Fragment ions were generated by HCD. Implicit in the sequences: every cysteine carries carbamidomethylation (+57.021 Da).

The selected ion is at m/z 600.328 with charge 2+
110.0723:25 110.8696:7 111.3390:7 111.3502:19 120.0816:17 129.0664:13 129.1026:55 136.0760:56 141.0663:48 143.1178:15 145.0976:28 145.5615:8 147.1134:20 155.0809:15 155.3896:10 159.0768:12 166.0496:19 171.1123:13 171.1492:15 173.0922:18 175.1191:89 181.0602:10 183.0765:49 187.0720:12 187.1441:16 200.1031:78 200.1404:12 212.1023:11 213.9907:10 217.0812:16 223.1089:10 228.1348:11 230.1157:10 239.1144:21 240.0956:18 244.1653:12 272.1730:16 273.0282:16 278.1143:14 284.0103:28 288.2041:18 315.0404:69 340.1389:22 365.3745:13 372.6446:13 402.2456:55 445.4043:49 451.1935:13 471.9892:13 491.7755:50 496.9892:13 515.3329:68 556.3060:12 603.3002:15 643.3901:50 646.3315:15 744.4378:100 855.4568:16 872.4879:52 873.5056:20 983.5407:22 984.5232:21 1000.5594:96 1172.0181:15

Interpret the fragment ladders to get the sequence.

Neutral mass 1198.641 Da (precursor m/z 600.328, 2+).

y series, C-terminal residue first, counted from water plus a proton (19.018):
y1 175.1191: +156.1013 = R
y2 288.2041: +113.0850 = L/I
y3 402.2456: +114.0415 = N
y4 515.3329: +113.0873 = L/I
y5 643.3901: +128.0572 = Q
y6 744.4378: +101.0477 = T
y7 872.4879: +128.0501 = Q
y8 1000.5594: +128.0715 = Q
How far from the last y ion to MH+? 199.09 = a gap that could be A + Q

Putting the steps together: <gap 199.09>QQTQLNLR. This is not a full sequence. Read L as L or I.

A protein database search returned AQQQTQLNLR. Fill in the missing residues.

199.09 Da is AQ, whose residues add up to 199.096.
The peptide's calculated mass is 1198.642 Da.

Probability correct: 99%
Labelled peaks: y1 175.1191, b2-NH3 183.0765, b2 200.1031, internal LN-CO 200.1404, internal QT-H2O 212.1023, internal LN 228.1348, internal QT 230.1157, y2 288.2041, y3 402.2456, y8-H2O²⁺ 491.7755, y4 515.3329, y5 643.3901, y6 744.4378, y7 872.4879, y8 1000.5594